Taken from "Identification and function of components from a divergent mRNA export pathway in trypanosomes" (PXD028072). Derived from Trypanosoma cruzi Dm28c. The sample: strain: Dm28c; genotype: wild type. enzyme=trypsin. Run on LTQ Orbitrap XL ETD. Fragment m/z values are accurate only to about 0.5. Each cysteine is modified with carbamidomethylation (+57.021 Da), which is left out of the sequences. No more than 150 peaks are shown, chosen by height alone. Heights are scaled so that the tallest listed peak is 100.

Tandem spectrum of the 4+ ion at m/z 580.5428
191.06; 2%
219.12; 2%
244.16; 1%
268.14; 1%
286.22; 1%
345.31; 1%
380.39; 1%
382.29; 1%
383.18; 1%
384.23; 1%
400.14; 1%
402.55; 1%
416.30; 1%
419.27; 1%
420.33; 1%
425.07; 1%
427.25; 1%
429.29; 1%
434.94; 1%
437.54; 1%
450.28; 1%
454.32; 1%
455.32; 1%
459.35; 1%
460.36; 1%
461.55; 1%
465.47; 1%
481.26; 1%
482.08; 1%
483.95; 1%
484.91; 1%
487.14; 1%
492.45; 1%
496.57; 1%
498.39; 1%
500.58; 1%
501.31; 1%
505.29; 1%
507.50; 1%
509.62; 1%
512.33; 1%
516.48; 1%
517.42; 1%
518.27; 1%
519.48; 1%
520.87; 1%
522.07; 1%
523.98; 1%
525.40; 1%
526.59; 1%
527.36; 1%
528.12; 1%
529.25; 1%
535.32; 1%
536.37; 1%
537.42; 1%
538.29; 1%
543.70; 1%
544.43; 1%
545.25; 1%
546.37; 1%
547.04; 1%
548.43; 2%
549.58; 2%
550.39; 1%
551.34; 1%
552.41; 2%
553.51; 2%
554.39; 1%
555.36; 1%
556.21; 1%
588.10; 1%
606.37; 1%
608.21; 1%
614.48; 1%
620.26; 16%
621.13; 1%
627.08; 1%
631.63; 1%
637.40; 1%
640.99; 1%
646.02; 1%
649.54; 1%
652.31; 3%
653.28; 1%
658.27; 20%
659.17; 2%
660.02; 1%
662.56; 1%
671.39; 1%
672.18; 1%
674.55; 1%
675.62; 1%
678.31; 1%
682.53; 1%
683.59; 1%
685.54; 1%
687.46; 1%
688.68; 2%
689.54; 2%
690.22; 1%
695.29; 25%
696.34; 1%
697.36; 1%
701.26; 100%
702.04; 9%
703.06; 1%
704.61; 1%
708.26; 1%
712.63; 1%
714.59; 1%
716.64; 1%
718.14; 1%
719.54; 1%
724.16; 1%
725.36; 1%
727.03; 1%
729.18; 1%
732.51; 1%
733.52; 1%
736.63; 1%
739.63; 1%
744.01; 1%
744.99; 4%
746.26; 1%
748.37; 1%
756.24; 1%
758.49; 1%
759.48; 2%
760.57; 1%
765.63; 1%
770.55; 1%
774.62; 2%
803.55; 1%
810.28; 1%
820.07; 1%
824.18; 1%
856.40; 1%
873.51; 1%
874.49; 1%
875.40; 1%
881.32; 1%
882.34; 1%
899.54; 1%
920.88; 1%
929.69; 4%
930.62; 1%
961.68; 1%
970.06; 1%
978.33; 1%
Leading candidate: SMENPNVTKDELSAATDKLQK
Assignment confidence: highly likely, 90%
PTMs: none | Calculated mass: 2318.1424 Da | Precursor error: -0.1 ppm | Explained intensity: 58% | Measured neutral mass: 2318.142 Da
Ion assignments: {"191.06": "a2+", "620.26": "y17+++", "658.27": "y18+++", "695.29": "y19-H2O+++", "701.26": "y19+++", "744.99": "y20+++", "929.69": "y17++"}